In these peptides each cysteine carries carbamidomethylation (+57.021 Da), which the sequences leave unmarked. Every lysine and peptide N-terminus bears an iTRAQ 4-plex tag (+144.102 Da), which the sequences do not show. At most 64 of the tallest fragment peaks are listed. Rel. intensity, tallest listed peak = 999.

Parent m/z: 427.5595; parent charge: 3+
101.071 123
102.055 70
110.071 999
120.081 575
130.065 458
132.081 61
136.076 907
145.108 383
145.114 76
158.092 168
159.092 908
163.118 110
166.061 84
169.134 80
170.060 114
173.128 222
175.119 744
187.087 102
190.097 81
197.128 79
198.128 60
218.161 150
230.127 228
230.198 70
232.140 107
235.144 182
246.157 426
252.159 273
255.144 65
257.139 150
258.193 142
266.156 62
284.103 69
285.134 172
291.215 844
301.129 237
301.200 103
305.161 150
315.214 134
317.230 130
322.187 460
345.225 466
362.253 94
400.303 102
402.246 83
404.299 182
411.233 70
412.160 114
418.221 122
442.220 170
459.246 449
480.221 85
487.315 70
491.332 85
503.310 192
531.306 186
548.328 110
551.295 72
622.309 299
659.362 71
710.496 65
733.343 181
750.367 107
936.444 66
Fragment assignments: y1+ = 175.119, y2+ = 322.187, y3+ = 459.246, y3++ = 230.127, y4+ = 622.309, y5+ = 750.367, y6+ = 936.444, b1+ = 246.157, b2+ = 345.225, b3+ = 531.306, b4+ = 659.362, y1-NH3+ = 158.092, y2-NH3+ = 305.161, y3-NH3+ = 442.220, y5-NH3+ = 733.343, a1+ = 218.161, a2+ = 317.230, a3+ = 503.310, internal HF-CO = 257.139, internal HF = 285.134, internal YH = 301.129, immonium Q = 101.071, immonium H = 110.071, immonium F = 120.081, immonium Y = 136.076, immonium W = 159.092, tag ion = 145.108
Candidates, best first:
- TVWQYHFR	near certain, 99%
Modifications: only the fixed ones
Formula: C59[13C]3H85N16[15N]O13
Precursor mass error: -1.3 ppm
From protein: Tyrosine-protein phosphatase non-receptor type 11 (Ptpn11, P35235)
Location: 414-421
Species: Mus musculus
Neutral mass: 1279.657 Da
Residues whose order the peaks leave open: none

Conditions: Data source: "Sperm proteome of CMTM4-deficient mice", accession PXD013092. Taxon: Mus musculus. Recorded for this sample: material: sperm; itraq mix: Cmtm4 knockout and wild type. Cleaved with trypsin. Source instrument: Q Exactive.